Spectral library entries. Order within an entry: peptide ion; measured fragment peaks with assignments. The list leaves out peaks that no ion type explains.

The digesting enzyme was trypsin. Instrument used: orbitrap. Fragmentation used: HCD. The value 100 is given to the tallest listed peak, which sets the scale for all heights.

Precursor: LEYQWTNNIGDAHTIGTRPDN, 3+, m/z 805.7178
101.071	12	Imm-Q
102.055	10	Imm-E
110.072	22	Imm-H
136.076	100	Imm-Y
159.092	20	Imm-W
215.140	45	a2
216.099	11	int. TN
229.094	8	int. NN
243.135	56	b2
286.141	4	int. IGD
292.130	28	int. YQ
330.143	10	int. TNN
345.141	5	y3
406.198	7	b3
505.753	5	y9 2+
516.224	4	int. WTNN
627.308	4	y12 2+
659.316	24	y6
740.866	7	y14 2+
772.400	15	y7
789.376	4	y15-NH3 2+
797.884	6	y15 2+
848.413	8	y16 2+
856.424	6	y8-NH3
873.449	22	y8
932.941	6	y17-NH3 2+
1010.507	15	y9
1081.552	13	y10
1196.564	5	y11
1236.563	9	y12-NH3
1253.597	38	y12
1366.683	9	y13
1480.727	5	y14
1594.775	4	y15
Estimated confidence: high, 99%

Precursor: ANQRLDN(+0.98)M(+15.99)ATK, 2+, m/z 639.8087
101.071	9	Imm-Q
101.108	7	Imm-K
129.102	96	y1-H2O
130.086	55	y1-NH3
147.113	85	y1
186.087	10	b2
230.151	20	y2-H2O
248.161	60	y2
319.199	23	y3
402.235	23	y4-CH4SO
407.196	11	b7 2+
435.158	8	int. N(+0.98)M(+15.99)AT
470.243	10	b4
583.326	7	b5
607.811	82	precursor-CH4SO 2+
698.360	58	b6
785.391	23	a7
813.386	100	b7
896.422	36	b8-CH4SO
960.427	20	b8
967.459	21	b9-CH4SO
1003.463	9	a9
1031.460	12	b9
1068.507	8	b10-CH4SO
Estimated confidence: high, 99%